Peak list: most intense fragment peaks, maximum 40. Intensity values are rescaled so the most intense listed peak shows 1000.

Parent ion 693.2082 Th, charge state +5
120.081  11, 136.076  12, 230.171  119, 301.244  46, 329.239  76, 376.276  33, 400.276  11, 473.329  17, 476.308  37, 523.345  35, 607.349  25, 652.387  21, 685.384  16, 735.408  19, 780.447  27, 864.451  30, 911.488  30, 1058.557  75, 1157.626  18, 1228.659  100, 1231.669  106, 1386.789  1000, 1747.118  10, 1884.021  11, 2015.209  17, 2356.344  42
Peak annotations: 376.276 (y1), 473.329 (y2), 2356.344 (y16), 329.239 (b1), 400.276 (b2), 301.244 (a1), 120.081 (imm(F)), 230.171 (tag ion)
Ranked matches:
1. [TMT6plex]-VAPPGLTQIPQIQK[TMT6plex]TEISFRPNDPK[TMT6plex]	60%
2. anything else	40%
Neutral mass: 3461.005 Da

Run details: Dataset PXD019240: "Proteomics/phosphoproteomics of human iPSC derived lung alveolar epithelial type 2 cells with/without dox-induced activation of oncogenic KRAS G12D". Sample species: Homo sapiens. The sample: strain: iPSC line with NKX2-1 GFP and SFTPC tdTomato reporters; material: iPSC-derived alveolar epithelial type 2 cells; genotype: doxycycline-inducible KRAS G12D in AAVS1; extract: whole proteome; tmt mix: doxycycline vs vehicle. For digestion, trypsin was used. The peptides were measured on Q Exactive HF-X. Fragments with a clear isotope pattern were recalculated as singly charged ions.